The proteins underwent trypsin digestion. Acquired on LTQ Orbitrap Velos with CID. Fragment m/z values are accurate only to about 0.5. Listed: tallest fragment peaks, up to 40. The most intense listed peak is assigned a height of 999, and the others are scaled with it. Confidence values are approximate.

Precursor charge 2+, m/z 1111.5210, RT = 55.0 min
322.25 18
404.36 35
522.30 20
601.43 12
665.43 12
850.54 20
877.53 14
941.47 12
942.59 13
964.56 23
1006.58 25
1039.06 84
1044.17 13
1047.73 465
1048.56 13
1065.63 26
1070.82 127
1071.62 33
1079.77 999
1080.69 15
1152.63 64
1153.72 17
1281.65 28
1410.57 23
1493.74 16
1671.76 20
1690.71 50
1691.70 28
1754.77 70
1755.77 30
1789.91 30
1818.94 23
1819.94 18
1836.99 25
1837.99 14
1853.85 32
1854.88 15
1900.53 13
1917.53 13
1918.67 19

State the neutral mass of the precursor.
(m/z − 1.00728) × 2 = 2221.027 Da.

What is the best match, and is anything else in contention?
(itraq8)-VM(ox)NM(ox)EESTNGSLAAEFR, probability 99%

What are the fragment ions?
322.25 y2, 404.36 b1, 522.30 y4, 665.43 b3, 941.47 b5, 964.56 y9, 1065.63 y10, 1152.63 y11, 1153.72 y11 13C, 1281.65 y12, 1410.57 y13, 1671.76 y15, 1754.77 b14-17, 1755.77 b14-17 13C, 1818.94 y16, 1819.94 y16 13C

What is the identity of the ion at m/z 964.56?
The peak at m/z 964.56 is the ion y9, which here means the last 9 residues (NGSLAAEFR), charge 1+.

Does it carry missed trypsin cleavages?
It has none.